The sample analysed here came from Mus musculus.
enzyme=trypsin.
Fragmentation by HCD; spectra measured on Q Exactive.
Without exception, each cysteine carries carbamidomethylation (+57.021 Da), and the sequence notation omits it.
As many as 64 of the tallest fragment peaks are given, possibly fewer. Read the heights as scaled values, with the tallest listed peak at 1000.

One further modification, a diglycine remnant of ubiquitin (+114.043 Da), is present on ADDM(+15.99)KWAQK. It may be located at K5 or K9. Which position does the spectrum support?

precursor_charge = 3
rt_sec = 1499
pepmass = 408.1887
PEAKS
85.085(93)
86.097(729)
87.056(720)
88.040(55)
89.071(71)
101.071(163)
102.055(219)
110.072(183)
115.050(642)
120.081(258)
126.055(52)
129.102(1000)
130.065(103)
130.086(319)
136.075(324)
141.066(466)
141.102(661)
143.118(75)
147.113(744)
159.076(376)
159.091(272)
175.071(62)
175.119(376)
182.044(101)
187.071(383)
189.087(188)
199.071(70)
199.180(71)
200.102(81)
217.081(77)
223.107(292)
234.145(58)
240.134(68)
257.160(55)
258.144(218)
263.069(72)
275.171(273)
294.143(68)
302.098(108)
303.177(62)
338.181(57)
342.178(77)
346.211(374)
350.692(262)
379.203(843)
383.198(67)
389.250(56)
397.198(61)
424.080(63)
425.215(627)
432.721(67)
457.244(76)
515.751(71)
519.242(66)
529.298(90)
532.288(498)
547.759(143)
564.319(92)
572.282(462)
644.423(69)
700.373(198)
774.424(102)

y_1+ at 147.113, y_3+ at 346.211 and y_4+ at 532.288 can be explained by K5 but not by K9. The modification sits at K5, so the peptide is ADDM(+15.99)K(+114.04)WAQK.

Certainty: 99%
Peak annotations:
| m/z | ion |
|---|---|
| 88.040 | immonium D |
| 101.071 | immonium Q |
| 129.102 | y_1-H2O+ |
| 130.086 | y_1-NH3+ |
| 147.113 | y_1+ |
| 159.076 | a_2+ |
| 159.091 | immonium W |
| 187.071 | b_2+ |
| 257.160 | y_2-H2O+ |
| 258.144 | y_2-NH3+ |
| 275.171 | y_2+ |
| 302.098 | b_3+ |
| 346.211 | y_3+ |
| 379.203 | y_5-NH3++ |
| 532.288 | y_4+ |
| 774.424 | y_5+ |